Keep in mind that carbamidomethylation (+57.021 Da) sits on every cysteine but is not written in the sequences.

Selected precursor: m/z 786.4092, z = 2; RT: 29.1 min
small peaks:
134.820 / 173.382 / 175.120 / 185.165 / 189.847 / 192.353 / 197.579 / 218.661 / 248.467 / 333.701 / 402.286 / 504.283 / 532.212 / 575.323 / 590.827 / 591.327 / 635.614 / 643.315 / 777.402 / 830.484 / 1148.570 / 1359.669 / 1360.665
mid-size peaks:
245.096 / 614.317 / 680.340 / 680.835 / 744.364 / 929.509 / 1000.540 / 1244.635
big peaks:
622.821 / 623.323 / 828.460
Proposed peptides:
1. VLDPM[+15.9949]ATPGVASIER (confidence 99%)
Formula: C67H114N18O23S | Theoretical neutral mass: 1570.8025 Da | Precursor error: +0.9 ppm | Intensity explained: 81% | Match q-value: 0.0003 | Stretches of unproven order: V1-L2, P4-M5, P8-V10, S12-E14
Fragment assignments: y12++ iso1 = 623.323, y12++ = 622.821, y8 = 828.460, y9 = 929.509, y10 = 1000.540, b7 = 744.364, y12 = 1244.635, y13++ = 680.340, int PM[+15.9949] = 245.096, precursor-H2O++ = 777.402, b6 = 643.315, y5 = 575.323, a2 = 185.165, y13 iso1 = 1360.665, y12-CH4SO++ = 590.827, y4 = 504.283, y13 = 1359.669, y1 = 175.120

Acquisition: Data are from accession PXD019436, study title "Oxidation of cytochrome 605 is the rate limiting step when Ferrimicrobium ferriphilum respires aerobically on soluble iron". Taxonomy: Ferrimicrobium acidiphilum DSM 19497. Experimental condition: strain: DSM 19497; material: cells. Cleavage enzyme: trypsin. The instrument in this experiment was Orbitrap Fusion; ions were fragmented by HCD.